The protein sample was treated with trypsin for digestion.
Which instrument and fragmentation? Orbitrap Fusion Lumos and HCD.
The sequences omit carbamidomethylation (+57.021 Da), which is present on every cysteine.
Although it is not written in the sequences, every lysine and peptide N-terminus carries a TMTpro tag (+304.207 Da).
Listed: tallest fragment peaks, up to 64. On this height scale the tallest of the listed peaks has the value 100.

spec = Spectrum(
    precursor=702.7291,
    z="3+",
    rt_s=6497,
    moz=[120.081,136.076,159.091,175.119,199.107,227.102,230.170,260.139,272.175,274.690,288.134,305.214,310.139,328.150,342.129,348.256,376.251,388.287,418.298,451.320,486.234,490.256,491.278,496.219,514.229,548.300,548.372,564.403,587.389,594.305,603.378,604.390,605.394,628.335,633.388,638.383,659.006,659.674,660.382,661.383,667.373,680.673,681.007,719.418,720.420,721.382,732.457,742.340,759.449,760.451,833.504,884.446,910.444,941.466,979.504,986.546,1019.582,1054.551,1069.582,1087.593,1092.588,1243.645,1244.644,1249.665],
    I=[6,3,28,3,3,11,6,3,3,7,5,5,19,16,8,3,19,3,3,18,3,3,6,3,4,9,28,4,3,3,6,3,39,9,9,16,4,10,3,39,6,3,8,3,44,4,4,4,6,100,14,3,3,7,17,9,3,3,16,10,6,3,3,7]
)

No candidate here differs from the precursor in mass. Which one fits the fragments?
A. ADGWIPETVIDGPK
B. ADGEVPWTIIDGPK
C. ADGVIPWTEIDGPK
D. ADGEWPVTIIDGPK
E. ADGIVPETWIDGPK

Option: E; peptide: ADGIVPETWIDGPK.

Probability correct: 99%
Peak annotations: 159.091 -> immonium W | 199.107 -> internal PE-CO | 227.102 -> internal PE | 260.139 -> internal TW-CO | 274.690 -> y2 2+ | 288.134 -> internal TW | 305.214 -> intact tag | 310.139 -> internal PET-H2O | 328.150 -> internal PET | 348.256 -> a1 | 376.251 -> b1 | 451.320 -> y1 | 491.278 -> b2 | 514.229 -> internal PETW | 548.300 -> b3 | 548.372 -> y2 | 605.394 -> y3 | 633.388 -> a4 | 661.383 -> b4 | 720.420 -> y4 | 732.457 -> a5 | 742.340 -> internal PETWID | 760.451 -> b5 | 833.504 -> y5 | 986.546 -> b7 | 1019.582 -> y6 | 1069.582 -> b8-H2O | 1087.593 -> b8 | 1249.665 -> y8